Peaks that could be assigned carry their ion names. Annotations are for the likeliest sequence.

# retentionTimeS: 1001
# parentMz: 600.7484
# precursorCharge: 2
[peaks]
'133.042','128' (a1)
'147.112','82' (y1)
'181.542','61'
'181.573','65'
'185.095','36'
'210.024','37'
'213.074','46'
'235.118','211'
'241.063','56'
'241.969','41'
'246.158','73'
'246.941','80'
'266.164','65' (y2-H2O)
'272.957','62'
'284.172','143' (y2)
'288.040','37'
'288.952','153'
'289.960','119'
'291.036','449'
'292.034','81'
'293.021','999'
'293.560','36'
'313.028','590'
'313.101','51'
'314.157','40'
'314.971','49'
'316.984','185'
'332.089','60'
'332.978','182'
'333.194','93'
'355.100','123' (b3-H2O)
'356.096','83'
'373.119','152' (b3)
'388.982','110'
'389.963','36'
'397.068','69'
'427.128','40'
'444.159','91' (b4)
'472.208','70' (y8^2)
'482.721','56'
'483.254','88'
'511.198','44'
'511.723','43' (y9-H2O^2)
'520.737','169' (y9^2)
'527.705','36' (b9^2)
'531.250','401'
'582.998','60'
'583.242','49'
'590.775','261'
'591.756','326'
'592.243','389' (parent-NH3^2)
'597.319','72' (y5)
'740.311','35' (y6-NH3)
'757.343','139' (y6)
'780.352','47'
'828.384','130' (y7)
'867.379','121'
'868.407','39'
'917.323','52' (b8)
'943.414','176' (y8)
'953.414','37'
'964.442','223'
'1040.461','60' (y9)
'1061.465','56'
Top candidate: C[+57.0215]PDAC[+57.0215]NAQHK, almost certain
Bond coverage: 7 of 9
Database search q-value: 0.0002
Source protein: Mucin-13 (MUC13, Q9H3R2)
Position in protein: 367-376
Taxon: Homo sapiens
Residues whose order the peaks leave open: N6-Q8

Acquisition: The sample was sourced from Homo sapiens. For digestion, trypsin was used. Instrument: Orbitrap Eclipse (fragmentation by HCD).